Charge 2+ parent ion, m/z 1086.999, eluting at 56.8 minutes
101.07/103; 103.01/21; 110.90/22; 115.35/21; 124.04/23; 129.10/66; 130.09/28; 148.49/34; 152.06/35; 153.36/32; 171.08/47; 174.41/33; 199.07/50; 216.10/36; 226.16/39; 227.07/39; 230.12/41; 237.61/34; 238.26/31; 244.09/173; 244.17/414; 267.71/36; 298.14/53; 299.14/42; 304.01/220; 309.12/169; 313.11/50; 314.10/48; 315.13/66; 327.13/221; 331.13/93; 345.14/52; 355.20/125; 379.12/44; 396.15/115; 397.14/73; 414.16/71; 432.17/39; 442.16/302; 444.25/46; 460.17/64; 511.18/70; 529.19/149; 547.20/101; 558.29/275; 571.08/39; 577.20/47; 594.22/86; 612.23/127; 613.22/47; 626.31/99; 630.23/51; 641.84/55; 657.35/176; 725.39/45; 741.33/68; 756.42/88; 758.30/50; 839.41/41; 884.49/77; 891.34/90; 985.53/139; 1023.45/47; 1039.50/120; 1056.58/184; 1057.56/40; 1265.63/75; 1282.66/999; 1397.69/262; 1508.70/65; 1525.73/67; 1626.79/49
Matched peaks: y2 244.17; y4 444.25; y5 558.29; y6 657.35; y7 756.42; y8 884.49; y9 985.53; y10 1056.58; y12 1282.66; y12 2+ 641.84; y13 1397.69; y15 1626.79; b3 345.14; b4 460.17; b5 547.20; b8 891.34; y1-H2O 129.10; y1-NH3 130.09; y2-H2O 226.16; y3-H2O 355.20; y12-NH3 1265.63; b2-H2O 199.07; b3-H2O 327.13; b4-H2O 442.16; b5-H2O 529.19; b6-H2O 630.23; b7-H2O 758.30; a4 432.17; int. SQ 216.10; int. QD 244.09; int. PEA 298.14; int. SQD-H2O 313.11; int. NAE 315.13; int. SQD 331.13; int. PEATQV 626.31; immonium Q 101.07
Possible sequences:
  ESQDSTQDPEATQVVNAEPK (confidence 99%)
Formula: C88H141N25O39
Monoisotopic mass: 2171.9818 Da
Backbone bonds with an ion: 13 of 19
Precursor neutral mass: 2171.983 Da
Order not shown by the fragments: E1-Q3, T6-Q7, P9-E10, A17-E18, P19-K20

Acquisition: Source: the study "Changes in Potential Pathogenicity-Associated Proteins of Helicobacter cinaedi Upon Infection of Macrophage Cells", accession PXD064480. The sample material stems from Helicobacter cinaedi CCUG 18818 = ATCC BAA-847. Bacterial cells lysed in SDS/urea, reduced with DTT, alkylated with iodoacetamide, trypsin digested, StageTip desalted; nanoLC on 50 cm C18 column, Q Exactive HF-X DDA top-15 HCD; Mascot and X! Tandem search. The peptides result from digestion with trypsin.